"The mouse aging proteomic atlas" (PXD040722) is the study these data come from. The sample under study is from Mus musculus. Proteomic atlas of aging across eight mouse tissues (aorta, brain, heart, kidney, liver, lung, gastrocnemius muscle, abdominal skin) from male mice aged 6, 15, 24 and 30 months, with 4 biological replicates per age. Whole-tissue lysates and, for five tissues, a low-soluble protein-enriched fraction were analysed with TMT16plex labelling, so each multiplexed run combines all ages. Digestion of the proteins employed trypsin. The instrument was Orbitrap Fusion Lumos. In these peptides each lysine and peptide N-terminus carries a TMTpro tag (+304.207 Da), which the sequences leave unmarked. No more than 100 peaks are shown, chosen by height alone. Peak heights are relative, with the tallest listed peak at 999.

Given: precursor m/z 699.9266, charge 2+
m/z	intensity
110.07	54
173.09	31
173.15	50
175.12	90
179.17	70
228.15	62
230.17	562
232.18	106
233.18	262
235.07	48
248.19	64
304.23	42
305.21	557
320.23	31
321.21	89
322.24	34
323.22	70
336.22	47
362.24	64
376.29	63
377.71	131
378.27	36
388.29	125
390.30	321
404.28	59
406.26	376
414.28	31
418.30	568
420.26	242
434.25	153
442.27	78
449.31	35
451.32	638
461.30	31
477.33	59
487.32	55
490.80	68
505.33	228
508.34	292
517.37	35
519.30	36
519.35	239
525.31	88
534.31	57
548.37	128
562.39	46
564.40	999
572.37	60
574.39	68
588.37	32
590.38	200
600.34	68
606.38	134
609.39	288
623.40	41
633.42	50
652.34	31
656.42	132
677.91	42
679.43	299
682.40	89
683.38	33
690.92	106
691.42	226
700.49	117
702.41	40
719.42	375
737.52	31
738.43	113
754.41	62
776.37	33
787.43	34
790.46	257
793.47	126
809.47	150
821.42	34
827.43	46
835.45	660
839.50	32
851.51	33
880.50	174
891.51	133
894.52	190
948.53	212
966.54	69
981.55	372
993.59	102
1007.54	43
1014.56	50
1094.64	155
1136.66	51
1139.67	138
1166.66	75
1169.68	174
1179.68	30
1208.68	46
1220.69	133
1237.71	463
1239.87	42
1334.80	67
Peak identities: 451.32: y1; 508.34: y2; 609.39: y3; 809.47: y5; 880.50: y6; 981.55: y7; 418.30: b1; 519.35: b2; 590.38: b3; 719.42: b4; 790.46: b5; 891.51: b6; 948.53: b7; 572.37: b3-H2O; 390.30: a1; 562.39: a3; 690.92: parent-H2O^2; 305.21: tag ion
Interpretation: LTAEATGK (prob. 50%); else ITAEATGK (prob. 50%)
Precursor neutral mass: 1397.839 Da